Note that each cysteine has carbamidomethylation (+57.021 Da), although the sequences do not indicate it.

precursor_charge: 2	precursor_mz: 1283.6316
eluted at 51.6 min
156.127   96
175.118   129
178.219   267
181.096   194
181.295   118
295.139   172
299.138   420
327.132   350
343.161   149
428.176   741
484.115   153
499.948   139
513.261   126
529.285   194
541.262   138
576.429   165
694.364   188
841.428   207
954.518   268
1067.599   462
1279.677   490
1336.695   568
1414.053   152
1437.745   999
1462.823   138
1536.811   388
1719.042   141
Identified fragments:
y1 +R: 175.118
y5: 694.364
y6 +F: 841.428
y7 +L: 954.518
y8 +I: 1067.599
y10 +PD: 1279.677
y11 +G: 1336.695
y12 +T: 1437.745
y13 +V: 1536.811
b2 +YY: 327.132
y4-18: 529.285
a2: 299.138
NDL internal: 343.161
PTND internal: 428.176
PTNDL internal: 541.262
Peptide call: YYYPTNDLVTGPDILFFW[Oxidation]VAR (prob. 0.70)
Measured neutral mass: 2565.249 Da

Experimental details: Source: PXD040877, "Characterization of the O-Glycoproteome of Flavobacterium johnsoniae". The analysed material came from Flavobacterium johnsoniae UW101. Sample conditions: strain: UW101; material: soluble fraction; extract: SDS-PAGE gel bands, trypsin digest. Enzymatic digestion was performed using trypsin. Instrument used: Orbitrap Fusion Lumos.